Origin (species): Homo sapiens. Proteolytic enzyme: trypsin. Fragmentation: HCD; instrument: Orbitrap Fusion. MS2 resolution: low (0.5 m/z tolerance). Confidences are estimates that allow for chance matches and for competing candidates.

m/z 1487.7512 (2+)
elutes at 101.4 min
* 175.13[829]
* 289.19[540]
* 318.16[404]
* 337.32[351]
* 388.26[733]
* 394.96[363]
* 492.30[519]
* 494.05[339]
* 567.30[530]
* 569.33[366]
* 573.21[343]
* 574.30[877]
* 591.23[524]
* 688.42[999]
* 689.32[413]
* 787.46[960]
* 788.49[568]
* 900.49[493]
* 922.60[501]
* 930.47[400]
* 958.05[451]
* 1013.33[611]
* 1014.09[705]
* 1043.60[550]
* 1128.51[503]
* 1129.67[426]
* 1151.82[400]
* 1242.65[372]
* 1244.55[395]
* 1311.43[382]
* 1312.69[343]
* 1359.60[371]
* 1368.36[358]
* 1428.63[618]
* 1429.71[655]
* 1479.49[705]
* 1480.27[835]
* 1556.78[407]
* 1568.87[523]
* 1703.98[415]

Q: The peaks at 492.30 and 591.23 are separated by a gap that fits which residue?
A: The spacing of 98.93 matches valine (V), whose residue mass is 99.07.

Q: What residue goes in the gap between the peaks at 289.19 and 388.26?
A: The spacing of 99.07 matches valine (V), whose residue mass is 99.07.

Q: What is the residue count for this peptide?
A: The peptide has 26 residues.

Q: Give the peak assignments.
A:
m/z 175.13: y1 +R
m/z 289.19: y2 +N
m/z 388.26: y3 +V
m/z 574.30: y4 +W
m/z 688.42: y5 +N
m/z 787.46: y6 +V
m/z 900.49: y7 +I
m/z 1128.51: y9 +DI
m/z 1428.63: y12 +AND
m/z 1556.78: y13 +K
m/z 1014.09: y18(2+)
m/z 492.30: b4
m/z 591.23: b5 +V
m/z 573.21: b5-H2O
m/z 930.47: b8-H2O
m/z 1043.60: b9-H2O
m/z 689.32: y5 M+1
m/z 788.49: y6 M+1
m/z 1129.67: y9 M+1
m/z 1429.71: y12 M+1

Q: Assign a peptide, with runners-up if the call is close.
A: YTLNVLEDLGDGQKANDDIIVNWVNR (almost certain, 99%)

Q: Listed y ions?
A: y1, y2, y3, y4, y5, y6, y7, y9, y12, y13 and y18.

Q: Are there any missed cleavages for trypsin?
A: n = 1; after K14.

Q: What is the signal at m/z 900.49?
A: The peak at m/z 900.49 belongs to y7, i.e. the last 7 residues (IVNWVNR), charge 1+.

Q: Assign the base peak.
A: What appears at m/z 688.42 is y5, namely the last 5 residues (NWVNR), charge 1+.